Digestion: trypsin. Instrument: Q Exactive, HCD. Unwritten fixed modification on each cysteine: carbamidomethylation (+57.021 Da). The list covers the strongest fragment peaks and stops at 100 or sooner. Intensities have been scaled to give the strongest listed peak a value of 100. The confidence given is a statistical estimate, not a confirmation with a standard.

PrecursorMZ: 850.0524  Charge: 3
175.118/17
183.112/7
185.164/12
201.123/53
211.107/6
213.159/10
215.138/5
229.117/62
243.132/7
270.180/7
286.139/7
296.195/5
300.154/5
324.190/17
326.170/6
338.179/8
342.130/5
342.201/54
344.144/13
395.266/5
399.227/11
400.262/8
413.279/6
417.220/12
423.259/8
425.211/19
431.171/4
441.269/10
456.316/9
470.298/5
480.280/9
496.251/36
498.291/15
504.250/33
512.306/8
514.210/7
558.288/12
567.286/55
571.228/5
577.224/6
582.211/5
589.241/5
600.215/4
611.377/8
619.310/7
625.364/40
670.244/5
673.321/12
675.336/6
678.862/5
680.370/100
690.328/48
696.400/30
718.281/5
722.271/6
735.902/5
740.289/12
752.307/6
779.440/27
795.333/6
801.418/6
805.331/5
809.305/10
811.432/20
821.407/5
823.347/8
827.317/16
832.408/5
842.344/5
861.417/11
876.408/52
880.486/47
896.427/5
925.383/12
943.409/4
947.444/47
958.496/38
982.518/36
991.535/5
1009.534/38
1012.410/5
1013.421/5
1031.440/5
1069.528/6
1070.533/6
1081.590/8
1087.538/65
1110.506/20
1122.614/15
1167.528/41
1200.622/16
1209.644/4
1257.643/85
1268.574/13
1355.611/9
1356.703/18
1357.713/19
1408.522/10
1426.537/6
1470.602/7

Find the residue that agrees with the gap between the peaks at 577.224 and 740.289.
A residue mass of 163.063, that of tyrosine (Y), matches the observed gap of 163.065.

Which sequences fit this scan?
VTSECYSPEDNGSLETVIAASYR, confident

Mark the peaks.
y(6)+ 680.370, y(5)+ 567.286, b(2)+ 201.123, y(8)+ 880.486, y(9)+ 1009.534, y(4)+ 496.251, y(7)+ 779.440, y(3)+ 425.211, y(1)+ 175.118, b(7)+ 827.317, y(10)+ 1122.614, b(6)+ 740.289, y(16)++ 861.417, b(7)-H2O+ 809.305, b(13)-H2O+ 1408.522, y(2)+ 338.179, b(2)-H2O+ 183.112, b(6)-H2O+ 722.271, b(13)+ 1426.537, b(5)+ 577.224, y(17)-NH3++ 896.427, PED internal 342.130, y(11)+ 1209.644
Probable co-eluting peptide: DLDSTGYAWWSGNAR, charge 2, m/z 849.88; its peaks: b(2)+ 229.117, b(3)+ 344.144, y(4)+ 417.220, y(5)+ 504.250, b(6)+ 589.241, y(6)+ 690.328, b(7)+ 752.307, b(8)+ 823.347, y(7)+ 876.408, y(8)+ 947.444, y(9)+ 1110.506, y(10)+ 1167.528, y(11)+ 1268.574, y(12)+ 1355.611